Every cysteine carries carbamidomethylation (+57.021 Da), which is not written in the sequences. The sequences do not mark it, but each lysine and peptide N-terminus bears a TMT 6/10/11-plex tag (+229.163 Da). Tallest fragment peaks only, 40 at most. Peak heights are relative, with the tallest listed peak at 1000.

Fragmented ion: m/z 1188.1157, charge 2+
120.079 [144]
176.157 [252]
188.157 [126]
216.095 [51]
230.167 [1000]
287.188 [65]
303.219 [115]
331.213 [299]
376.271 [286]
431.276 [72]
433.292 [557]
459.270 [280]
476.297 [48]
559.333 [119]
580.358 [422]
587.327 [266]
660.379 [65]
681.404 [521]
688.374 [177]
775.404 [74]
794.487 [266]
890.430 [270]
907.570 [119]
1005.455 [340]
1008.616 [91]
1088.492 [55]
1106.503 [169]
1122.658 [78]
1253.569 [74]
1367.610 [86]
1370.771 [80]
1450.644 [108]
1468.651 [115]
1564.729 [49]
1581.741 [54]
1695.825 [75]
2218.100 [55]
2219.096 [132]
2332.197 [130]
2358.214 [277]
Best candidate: TQQTSDDTFNTLLTFGK
Confidence: 90%
Modifications: only the fixed ones
Molecular formula: C99[13C]8H169N23[15N]2O35
Theoretical neutral mass: 2374.2422 Da
Intensity explained: 84%
Protein: 3-hydroxyacyl-CoA dehydrogenase (NEMVEDRAFT_v1g200530, A7RQC1)
Position in protein: 202-218
Taxon: Nematostella vectensis
Order taken from the database: none
Explained peaks:
230.167	tag ion
433.292	y2+
681.404	y4+
580.358	y3+
1005.455	b7+
331.213	b1+
376.271	y1+
459.270	b2+
890.430	b6+
587.327	b3+
794.487	y5+
688.374	b4+
1106.503	b8+
120.079	F immonium
559.333	a3+
907.570	y6+
1468.651	b11+
303.219	a1+
1450.644	b11-H2O+
1008.616	y7+
1367.610	b10+
1370.771	y10+
1122.658	y8+
1253.569	b9+
775.404	b5+
431.276	a2+
660.379	a4+
1088.492	b8-H2O+
1581.741	b12+
216.095	internal-NT

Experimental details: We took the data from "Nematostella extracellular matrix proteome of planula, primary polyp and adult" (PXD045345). Sample organism: Nematostella vectensis. Experimental condition: material: decellularized mesoglea (extracellular matrix). The protein sample was treated with trypsin for digestion. Which instrument? Q Exactive.